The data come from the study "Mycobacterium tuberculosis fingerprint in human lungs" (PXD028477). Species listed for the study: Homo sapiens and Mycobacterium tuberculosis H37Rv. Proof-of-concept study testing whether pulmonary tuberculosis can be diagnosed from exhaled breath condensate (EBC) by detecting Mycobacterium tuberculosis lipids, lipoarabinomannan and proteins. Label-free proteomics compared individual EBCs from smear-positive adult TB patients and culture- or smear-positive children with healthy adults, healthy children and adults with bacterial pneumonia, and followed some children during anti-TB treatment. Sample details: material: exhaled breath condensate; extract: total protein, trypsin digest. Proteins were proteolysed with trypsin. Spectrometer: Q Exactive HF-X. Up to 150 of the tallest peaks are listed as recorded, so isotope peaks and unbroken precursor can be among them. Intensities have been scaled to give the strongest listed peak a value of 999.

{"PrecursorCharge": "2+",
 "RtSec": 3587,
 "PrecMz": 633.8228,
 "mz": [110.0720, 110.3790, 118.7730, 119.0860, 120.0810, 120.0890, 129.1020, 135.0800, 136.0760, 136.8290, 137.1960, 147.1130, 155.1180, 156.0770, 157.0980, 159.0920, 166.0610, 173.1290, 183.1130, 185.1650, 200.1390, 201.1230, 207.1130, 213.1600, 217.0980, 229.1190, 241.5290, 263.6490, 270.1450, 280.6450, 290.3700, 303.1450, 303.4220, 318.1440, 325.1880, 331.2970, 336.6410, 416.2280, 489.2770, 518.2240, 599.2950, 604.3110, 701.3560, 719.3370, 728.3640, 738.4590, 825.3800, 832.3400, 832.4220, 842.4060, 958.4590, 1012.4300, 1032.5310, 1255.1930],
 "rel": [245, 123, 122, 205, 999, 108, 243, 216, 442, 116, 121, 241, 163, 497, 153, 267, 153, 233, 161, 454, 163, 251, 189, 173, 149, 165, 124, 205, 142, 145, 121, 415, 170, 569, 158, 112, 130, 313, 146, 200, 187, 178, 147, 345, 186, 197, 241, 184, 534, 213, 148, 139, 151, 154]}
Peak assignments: 156.0770 -> y1 +H, 303.1450 -> y2 +F, 416.2280 -> y3 +L, 604.3110 -> y5 +ST, 719.3370 -> y6 +D, 832.4220 -> y7 +I, 1032.5310 -> y9 +TV, 217.0980 -> b2-H2O, 318.1440 -> b3-H2O, 207.1130 -> a2, 110.0720 -> imm(H), 120.0810 -> imm(F)
Best candidate: FSTVIDSTLFH
Match confidence: firm, 99%
PTMs: none
Calculated mass: 1265.6292 Da
Share of listed intensity explained: 37%
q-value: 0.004
Species: Mycobacterium tuberculosis
Observed mass: 1265.631 Da
Cleavage: one end was not made by the enzyme
Residues the ladder does not order: F1-S2, T3-V4, S7-T8